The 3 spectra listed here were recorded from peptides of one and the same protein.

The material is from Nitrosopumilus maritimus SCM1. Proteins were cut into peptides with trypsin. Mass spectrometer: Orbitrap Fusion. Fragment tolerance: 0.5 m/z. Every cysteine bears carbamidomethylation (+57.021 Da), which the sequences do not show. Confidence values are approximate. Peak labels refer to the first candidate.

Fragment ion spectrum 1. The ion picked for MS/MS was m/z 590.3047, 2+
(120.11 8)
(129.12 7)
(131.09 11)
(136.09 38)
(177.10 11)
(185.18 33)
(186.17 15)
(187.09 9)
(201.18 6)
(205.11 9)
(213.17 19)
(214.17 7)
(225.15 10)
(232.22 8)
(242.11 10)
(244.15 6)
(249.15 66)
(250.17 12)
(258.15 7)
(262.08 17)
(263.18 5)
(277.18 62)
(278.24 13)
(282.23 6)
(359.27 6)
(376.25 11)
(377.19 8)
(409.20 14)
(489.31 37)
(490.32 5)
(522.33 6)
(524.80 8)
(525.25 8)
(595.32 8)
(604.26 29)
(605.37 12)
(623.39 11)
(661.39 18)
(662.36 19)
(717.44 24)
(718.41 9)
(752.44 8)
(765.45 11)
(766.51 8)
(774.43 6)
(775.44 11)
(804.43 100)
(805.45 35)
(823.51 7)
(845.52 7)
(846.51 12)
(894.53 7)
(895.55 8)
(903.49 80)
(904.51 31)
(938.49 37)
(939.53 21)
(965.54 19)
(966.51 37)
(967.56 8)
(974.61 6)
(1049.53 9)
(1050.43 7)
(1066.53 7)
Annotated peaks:
232.22	y2 +GR
489.31	y5 +GAE
604.26	y6 +D
717.44	y7 +L
804.43	y8 +S
903.49	y9 +V
277.18	b2 +YL
376.25	b3 +V
249.15	a2
490.32	y5 13C
605.37	y6 13C
718.41	y7 13C
805.45	y8 13C
904.51	y9 13C
Proposed peptide: YLVSLDGAEGR
Est. probability: 0.99
Other contenders: none found

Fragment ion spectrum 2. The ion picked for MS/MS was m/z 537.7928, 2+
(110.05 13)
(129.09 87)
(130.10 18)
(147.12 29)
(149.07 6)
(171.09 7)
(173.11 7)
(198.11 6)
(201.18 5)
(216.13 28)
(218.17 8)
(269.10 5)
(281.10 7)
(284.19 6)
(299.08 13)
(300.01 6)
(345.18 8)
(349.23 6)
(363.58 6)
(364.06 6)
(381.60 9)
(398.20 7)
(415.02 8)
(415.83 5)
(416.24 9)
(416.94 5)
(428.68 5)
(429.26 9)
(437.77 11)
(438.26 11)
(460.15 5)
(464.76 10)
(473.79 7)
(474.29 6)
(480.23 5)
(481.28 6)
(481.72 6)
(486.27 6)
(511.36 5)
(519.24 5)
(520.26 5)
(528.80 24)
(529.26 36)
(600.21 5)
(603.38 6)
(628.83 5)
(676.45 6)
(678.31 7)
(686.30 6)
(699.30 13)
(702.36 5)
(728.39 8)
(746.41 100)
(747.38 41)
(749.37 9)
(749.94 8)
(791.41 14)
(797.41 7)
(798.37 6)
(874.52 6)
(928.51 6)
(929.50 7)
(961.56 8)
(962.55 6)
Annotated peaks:
147.12	y1 +K
218.17	y2 +A
349.23	y3 +M
486.27	y4 +H
746.41	y6 +PY
874.52	y7 +K
437.77	y7^2
961.56	y8 +S
928.51	b8
464.76	b8^2
129.09	y1-H2O
173.11	a2
528.80	prec-H2O^2
110.05	imm H
747.38	y6 13C
962.55	y8 13C
Proposed peptide: LSKPYHMAK
Est. probability: 0.99
Other contenders: none found

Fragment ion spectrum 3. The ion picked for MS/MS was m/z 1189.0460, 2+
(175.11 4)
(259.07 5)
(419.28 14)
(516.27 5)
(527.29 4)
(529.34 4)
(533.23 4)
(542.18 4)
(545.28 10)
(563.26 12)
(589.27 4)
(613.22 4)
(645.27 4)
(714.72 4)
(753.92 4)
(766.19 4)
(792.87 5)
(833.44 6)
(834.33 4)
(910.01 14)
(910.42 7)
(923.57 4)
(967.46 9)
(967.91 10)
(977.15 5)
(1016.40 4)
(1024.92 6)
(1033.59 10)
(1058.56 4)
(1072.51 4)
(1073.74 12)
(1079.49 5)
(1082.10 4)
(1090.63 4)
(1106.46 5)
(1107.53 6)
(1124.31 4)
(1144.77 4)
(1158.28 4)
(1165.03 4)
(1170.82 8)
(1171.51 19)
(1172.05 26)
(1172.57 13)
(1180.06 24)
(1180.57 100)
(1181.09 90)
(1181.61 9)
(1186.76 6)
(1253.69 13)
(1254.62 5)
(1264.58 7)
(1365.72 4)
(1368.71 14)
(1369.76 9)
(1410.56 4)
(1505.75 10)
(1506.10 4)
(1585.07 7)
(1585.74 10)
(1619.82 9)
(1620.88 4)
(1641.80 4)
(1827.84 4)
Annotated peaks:
175.11	y1 +R
419.28	y3 +PF
533.23	y4 +N
833.44	y7 +NSV
1033.59	y9 +TV
1253.69	y11 +GY
1368.71	y12 +D
1505.75	y13 +H
1619.82	y14 +N
910.01	y16^2 +AQ
967.91	y17^2 +D
1024.92	y18^2 +D
516.27	y4-NH3
1072.51	y19-H2O^2
542.18	b5-NH3
613.22	b6-NH3
1106.46	b10-H2O
1107.53	b10-NH3
1641.80	b15-NH3
1827.84	b17-NH3
1180.06	prec-H2O^2
1254.62	y11 13C
1369.76	y12 13C
1620.88	y14 13C
Proposed peptide: QSLDDAQNHDGYTVNSVNPFR
Est. probability: 0.99
Other contenders: none found

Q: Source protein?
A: Threonine synthase (Nmar_0833, A9A5L8).

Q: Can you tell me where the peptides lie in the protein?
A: YLVSLDGAEGR (88-98), LSKPYHMAK (99-107), QSLDDAQNHDGYTVNSVNPFR (212-232).

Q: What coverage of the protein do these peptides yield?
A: Residue count: 41 covered of 445 total (9%).